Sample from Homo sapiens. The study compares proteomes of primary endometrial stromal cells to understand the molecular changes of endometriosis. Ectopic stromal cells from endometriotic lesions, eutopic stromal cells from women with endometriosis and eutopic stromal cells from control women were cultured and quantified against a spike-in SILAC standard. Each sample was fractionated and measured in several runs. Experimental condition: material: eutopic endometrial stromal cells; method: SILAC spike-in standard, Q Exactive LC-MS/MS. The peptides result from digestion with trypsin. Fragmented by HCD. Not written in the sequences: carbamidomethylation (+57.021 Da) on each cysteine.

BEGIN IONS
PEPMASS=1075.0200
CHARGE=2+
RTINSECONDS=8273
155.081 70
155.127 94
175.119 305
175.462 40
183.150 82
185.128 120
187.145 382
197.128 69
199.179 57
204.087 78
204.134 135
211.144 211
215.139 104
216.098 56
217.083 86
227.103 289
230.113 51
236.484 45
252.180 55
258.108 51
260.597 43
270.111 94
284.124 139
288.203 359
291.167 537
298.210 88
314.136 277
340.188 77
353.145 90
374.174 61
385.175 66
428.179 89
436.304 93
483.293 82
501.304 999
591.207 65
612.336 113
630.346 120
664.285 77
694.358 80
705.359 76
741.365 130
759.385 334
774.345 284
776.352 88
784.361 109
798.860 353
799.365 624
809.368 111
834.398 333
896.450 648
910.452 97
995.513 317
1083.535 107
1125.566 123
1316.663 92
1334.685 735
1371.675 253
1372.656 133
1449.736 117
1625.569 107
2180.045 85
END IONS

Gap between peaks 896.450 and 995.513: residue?
The peaks are 99.063 apart, matching valine (V) with residue mass 99.068.

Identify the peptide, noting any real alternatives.
TLDGPESN[Deamidated]PLEVHEEPLSGK (95%)

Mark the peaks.
* 155.081 = int GP
* 183.150 = int PL-CO
* 187.145 = a(2)
* 197.128 = b(2)-H2O
* 204.134 = y(2)
* 211.144 = int PL
* 215.139 = b(2)
* 217.083 = int ES
* 227.103 = int PE
* 270.111 = int DGP
* 284.124 = int GPE
* 291.167 = y(3)
* 314.136 = int PES
* 340.188 = int PLE
* 483.293 = y(5)-H2O
* 501.304 = y(5)
* 612.336 = y(6)-H2O
* 630.346 = y(6)
* 705.359 = int PLEVHE
* 759.385 = y(7)
* 896.450 = y(8)
* 910.452 = y(17)^2
* 995.513 = y(9)
* 1334.685 = y(12)
* 1372.656 = b(13)-H2O
* 1449.736 = y(13)